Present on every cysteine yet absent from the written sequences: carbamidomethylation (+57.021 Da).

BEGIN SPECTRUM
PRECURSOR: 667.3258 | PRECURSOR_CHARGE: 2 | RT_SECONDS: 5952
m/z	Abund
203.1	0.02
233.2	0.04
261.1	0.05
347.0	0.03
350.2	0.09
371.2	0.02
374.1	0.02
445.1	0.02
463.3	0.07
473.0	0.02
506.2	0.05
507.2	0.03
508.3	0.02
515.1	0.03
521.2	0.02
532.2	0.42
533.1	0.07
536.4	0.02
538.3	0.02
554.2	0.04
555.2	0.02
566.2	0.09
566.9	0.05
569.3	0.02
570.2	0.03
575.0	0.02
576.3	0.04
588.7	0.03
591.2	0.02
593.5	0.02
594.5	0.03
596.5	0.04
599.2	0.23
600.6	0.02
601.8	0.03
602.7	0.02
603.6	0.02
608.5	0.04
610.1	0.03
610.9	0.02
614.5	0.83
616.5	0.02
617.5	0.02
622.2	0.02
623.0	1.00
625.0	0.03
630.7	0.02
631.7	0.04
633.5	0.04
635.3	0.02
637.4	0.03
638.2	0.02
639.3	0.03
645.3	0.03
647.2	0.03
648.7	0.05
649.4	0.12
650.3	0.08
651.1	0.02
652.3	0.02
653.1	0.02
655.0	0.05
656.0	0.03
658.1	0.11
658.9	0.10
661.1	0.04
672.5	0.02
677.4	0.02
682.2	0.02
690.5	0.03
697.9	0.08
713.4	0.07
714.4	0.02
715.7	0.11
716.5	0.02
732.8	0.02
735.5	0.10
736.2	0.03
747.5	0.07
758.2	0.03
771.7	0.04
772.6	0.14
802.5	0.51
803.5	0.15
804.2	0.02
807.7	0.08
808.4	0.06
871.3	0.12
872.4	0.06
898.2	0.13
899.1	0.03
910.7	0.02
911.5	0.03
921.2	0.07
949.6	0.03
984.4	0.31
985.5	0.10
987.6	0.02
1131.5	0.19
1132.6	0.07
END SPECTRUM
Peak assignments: 203.1 = y2; 347.0 = b3; 350.2 = y3; 463.3 = y4; 515.1 = b5-NH3; 532.2 = b5; 533.1 = b5 isotope; 576.3 = y5; 658.1 = parent-H2O++; 758.2 = b7; 802.5 = y7; 803.5 = y7 isotope; 871.3 = b8; 872.4 = b8 isotope; 984.4 = b9; 985.5 = b9 isotope; 1131.5 = b10; 1132.6 = b10 isotope
Likeliest peptide: DCAGQPELIFIA (very strong)
Mods: only the fixed ones; Formula: C59H92N14O19S; Calculated mass: 1332.6384 Da; Matched intensity: 32%; From protein: Transketolase 1 (tktA, P27302); Residues: 545-556; Neutral mass: 1332.637 Da; Termini: one end was not made by the enzyme; Order not shown by the fragments: D1-A3, G4-Q5, P6-E7, I11-A12

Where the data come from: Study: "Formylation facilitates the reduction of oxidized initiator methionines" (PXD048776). The origin of the sample is Escherichia coli. The protein sample was treated with trypsin for digestion. Fragmentation: CID. Low-resolution MS/MS; allow 0.5 m/z on fragment masses.